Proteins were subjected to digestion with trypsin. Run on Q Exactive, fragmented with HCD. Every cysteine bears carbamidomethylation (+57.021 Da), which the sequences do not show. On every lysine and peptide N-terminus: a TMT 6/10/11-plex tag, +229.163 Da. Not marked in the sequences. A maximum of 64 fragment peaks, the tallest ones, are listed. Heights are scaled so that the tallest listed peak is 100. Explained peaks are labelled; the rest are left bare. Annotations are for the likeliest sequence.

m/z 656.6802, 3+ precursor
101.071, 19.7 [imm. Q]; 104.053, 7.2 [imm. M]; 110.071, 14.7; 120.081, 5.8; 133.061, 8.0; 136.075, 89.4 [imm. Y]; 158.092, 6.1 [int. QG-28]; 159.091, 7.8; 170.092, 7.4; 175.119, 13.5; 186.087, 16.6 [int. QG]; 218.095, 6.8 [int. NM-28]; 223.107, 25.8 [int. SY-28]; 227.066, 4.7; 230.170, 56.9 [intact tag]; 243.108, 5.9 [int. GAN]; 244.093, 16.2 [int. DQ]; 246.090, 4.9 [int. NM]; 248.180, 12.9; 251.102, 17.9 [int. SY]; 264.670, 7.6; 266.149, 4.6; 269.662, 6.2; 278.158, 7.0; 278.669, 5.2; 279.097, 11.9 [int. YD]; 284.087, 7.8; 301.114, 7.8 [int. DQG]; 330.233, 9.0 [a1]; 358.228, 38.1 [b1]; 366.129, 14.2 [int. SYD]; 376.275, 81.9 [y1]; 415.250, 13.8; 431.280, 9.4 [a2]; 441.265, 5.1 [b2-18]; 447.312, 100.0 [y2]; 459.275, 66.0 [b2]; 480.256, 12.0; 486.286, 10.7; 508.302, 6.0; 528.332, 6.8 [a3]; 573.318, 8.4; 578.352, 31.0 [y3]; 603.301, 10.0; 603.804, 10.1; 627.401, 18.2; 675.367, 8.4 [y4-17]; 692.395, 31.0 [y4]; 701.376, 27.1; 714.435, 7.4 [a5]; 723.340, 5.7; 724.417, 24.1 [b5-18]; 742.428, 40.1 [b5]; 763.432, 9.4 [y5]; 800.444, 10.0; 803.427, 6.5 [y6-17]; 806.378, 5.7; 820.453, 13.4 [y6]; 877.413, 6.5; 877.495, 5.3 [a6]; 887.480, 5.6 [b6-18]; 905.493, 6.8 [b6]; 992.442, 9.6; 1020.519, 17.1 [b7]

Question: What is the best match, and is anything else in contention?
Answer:
1. QTPVSYDQGANMAK - 99%

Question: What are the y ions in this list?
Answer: y1, y2, y3, y4, y5 and y6.

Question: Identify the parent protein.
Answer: Rho-related GTP-binding protein RhoE (Rnd3, P61588), residues 154 to 167.

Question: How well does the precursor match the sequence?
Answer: The theoretical m/z is 656.6802, which gives an error of 0.0 ppm.